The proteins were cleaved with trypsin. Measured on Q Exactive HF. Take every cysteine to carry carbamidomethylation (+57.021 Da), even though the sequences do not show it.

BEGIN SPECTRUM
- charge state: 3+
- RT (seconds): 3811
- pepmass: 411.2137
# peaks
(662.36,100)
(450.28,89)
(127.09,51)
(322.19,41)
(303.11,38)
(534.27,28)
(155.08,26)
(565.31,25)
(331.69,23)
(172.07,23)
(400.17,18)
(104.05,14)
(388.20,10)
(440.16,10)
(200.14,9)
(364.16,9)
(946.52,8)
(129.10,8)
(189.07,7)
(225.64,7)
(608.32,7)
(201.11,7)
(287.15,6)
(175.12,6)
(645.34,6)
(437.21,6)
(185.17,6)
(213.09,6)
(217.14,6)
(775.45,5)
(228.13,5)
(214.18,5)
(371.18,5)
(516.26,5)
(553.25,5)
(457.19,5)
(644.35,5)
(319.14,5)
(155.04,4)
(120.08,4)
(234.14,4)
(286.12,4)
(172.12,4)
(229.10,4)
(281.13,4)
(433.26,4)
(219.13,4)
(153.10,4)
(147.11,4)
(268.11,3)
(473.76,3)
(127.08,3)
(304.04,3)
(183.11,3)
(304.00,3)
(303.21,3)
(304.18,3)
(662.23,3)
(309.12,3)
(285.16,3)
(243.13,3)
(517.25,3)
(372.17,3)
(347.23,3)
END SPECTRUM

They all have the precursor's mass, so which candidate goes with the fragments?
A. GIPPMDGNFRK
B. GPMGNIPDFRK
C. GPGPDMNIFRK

(B)

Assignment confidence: 0.99
Assigned peaks:
662.36 y5
450.28 y3
127.09 a2
303.11 internal-MGN
155.08 b2
565.31 y4
331.69 y5^2
172.07 internal-GN
400.17 internal-PMGN
104.05 immonium M
440.16 b5-17
200.14 internal-NI-28
946.52 y8
129.10 y1-18
189.07 internal-MG
225.64 y3^2
201.11 internal-PM-28
645.34 y5-17
213.09 internal-PD
775.45 y6
228.13 internal-NI
516.26 internal-PDFR
553.25 b6-17
457.19 b5
644.35 y5-18
120.08 immonium F
286.12 b3
229.10 internal-PM
433.26 y3-17
147.11 y1
268.11 b3-18
473.76 y8^2
303.21 y2
304.18 internal-FR
285.16 internal-GNI